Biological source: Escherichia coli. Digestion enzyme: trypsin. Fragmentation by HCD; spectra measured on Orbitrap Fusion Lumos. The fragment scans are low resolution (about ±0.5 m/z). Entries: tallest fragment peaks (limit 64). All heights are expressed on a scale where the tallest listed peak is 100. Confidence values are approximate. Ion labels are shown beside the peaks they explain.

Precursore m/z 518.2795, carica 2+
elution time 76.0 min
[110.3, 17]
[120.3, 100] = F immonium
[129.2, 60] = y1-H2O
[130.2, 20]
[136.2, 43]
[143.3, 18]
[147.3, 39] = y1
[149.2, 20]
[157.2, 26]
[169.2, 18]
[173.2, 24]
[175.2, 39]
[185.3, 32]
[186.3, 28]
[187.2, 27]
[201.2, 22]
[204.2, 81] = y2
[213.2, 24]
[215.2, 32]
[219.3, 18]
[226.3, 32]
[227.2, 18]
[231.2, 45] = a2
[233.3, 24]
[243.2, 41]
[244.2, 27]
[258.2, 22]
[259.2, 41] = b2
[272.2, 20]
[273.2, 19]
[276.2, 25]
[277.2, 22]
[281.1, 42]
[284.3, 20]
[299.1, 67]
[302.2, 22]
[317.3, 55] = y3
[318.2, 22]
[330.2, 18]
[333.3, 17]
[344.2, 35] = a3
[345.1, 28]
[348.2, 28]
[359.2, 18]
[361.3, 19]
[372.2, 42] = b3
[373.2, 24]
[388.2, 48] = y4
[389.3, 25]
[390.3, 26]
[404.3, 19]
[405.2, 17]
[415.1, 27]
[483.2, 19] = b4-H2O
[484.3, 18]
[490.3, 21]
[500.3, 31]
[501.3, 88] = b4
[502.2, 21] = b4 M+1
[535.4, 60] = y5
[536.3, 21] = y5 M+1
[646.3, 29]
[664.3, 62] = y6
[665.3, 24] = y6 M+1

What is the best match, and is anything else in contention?
(pyro)-QFIEFALGK (high)

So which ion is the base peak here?
m/z 120.3 represents F immonium, namely the immonium ion of phenylalanine.

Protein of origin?
Orotate phosphoribosyltransferase (pyrE, Q8XD99), residues 7 to 15.

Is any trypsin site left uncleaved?
No, none.